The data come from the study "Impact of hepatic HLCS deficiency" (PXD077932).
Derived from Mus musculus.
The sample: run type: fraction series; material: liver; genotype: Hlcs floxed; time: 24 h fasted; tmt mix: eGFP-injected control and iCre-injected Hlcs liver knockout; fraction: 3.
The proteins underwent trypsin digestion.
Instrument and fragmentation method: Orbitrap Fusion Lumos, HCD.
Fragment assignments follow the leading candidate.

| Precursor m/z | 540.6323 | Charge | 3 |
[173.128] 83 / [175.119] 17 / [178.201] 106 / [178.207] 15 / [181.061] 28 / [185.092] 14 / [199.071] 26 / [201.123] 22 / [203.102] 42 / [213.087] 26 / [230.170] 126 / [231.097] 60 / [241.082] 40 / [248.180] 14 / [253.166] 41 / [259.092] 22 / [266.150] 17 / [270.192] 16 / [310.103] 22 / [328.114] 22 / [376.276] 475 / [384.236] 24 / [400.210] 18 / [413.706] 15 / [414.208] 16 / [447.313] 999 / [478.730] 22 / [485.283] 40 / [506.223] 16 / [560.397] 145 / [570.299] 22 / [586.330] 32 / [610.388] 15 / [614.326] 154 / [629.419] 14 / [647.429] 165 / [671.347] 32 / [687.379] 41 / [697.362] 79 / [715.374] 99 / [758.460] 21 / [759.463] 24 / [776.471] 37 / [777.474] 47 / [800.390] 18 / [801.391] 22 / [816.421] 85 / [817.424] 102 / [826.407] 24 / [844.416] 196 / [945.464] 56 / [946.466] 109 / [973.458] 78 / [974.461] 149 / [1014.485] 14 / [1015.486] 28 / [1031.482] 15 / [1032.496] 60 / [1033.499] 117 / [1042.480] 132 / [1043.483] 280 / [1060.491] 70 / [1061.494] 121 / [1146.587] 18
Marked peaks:
- 376.276: y1 +K(tmt)
- 447.313: y2 +A
- 560.397: y3 +L
- 647.429: y4 +S
- 776.471: y5 +E
- 270.192: b2 +LR
- 384.236: b3 +N
- 485.283: b4 +T
- 614.326: b5 +E
- 715.374: b6 +T
- 844.416: b7 +E
- 973.458: b8 +E
- 1060.491: b9 +S
- 629.419: y4-H2O
- 758.460: y5-H2O
- 253.166: b2-NH3
- 697.362: b6-H2O
- 826.407: b7-H2O
- 413.706: b7-H2O 2+
- 1042.480: b9-H2O
- 586.330: a5
- 687.379: a6
- 816.421: a7
- 945.464: a8
- 1032.496: a9
- 173.128: internal SL-CO
- 201.123: internal SL
- 203.102: internal TE-CO
- 213.087: internal TE-H2O
- 231.097: internal TE
- 241.082: internal EE-H2O
- 259.092: internal EE
- 230.170: tag ion
Match: LRNTETEESLAK(tmt)
Match probability: 99%
Other candidates: none found
Explained intensity: 70% | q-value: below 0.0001 | Organism: Mus musculus | Precursor neutral mass: 1618.875 Da | Stretches of unproven order: L1-R2